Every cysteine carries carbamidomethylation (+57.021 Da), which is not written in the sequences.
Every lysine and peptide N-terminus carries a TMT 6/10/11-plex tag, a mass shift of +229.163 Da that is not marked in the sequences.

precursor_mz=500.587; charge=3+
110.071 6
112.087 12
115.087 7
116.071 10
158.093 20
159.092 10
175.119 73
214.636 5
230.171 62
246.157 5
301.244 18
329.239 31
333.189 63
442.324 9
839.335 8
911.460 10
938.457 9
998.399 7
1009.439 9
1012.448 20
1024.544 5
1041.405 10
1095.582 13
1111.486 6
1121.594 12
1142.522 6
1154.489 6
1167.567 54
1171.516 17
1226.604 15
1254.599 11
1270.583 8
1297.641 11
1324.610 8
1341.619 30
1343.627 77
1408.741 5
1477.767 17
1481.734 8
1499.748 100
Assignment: VIGSGCNLDSAR with a sodium ion in place of a proton (+21.982 Da); the site is not settled
Certainty: 40%
Alternatives: none
Marked peaks:
m/z 175.119: y1
m/z 246.157: y2
m/z 333.189: y3
m/z 1171.516: y11
m/z 329.239: b1
m/z 442.324: b2
m/z 1167.567: b9
m/z 1254.599: b10
m/z 158.093: y1-NH3
m/z 1041.405: y10-NH3
m/z 1154.489: y11-NH3
m/z 301.244: a1
m/z 1226.604: a10
m/z 1499.748: precursor
m/z 112.087: imm. R-NH3
m/z 230.171: whole tag

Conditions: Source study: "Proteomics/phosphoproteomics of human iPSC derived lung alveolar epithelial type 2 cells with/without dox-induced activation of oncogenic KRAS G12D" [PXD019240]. The sample was obtained from Homo sapiens. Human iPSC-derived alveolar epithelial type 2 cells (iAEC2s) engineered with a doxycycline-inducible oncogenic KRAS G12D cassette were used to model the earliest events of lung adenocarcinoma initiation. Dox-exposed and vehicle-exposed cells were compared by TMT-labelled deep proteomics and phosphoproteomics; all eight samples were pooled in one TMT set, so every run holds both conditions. Sample conditions: strain: iPSC line with NKX2-1 GFP and SFTPC tdTomato reporters; material: iPSC-derived alveolar epithelial type 2 cells; genotype: doxycycline-inducible KRAS G12D in AAVS1; extract: whole proteome; tmt mix: doxycycline vs vehicle. The digest was prepared with trypsin. Recorded on Q Exactive HF-X. The software merged each recognised isotope cluster into one peak at charge 1.